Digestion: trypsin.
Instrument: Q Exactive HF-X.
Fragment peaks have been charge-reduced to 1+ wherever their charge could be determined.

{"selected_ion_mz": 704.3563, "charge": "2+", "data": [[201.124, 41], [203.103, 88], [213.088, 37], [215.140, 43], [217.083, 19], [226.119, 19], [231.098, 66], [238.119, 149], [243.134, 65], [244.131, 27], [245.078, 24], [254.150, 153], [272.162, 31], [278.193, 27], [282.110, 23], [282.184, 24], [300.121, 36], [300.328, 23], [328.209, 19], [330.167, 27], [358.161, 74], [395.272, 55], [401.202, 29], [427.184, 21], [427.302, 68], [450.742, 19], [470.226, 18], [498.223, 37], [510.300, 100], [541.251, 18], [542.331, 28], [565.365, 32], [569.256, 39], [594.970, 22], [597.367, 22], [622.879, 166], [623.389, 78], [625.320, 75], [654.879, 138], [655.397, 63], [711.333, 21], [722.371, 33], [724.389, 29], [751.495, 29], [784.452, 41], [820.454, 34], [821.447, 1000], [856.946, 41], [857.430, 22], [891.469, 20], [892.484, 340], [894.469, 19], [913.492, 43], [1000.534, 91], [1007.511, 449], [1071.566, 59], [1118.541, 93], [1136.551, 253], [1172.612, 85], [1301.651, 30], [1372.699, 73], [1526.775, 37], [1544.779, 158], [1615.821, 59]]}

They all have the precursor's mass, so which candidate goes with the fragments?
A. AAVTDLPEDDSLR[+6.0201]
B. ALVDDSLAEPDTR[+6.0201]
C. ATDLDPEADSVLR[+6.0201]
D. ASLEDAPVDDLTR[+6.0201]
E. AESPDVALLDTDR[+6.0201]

Choose D, ASLEDAPVDDLTR[+6.0201]. Matching the b and y ions to the spectrum gives 0 for A, 2 for B, 3 for C, 11 for D and 1 for E.

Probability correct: 0.99
Assigned peaks: int(SL) (201.12); int(LT) (215.14); int(ED-CO) (217.08); int(LE) (243.13); int(ED) (245.08); b3-H2O (254.15); b3 (272.16); y2 (282.18); int(SLE) (330.17); int(LED) (358.16); y3 (395.27); b4 (401.20); int(PVDD) (427.18); b5-H2O (498.22); y4 (510.30); b6-H2O (569.26); y5 (625.32); y6 (724.39); y7 (821.45); y8 (892.48); y9 (1007.51); y10-H2O (1118.54); y10 (1136.55)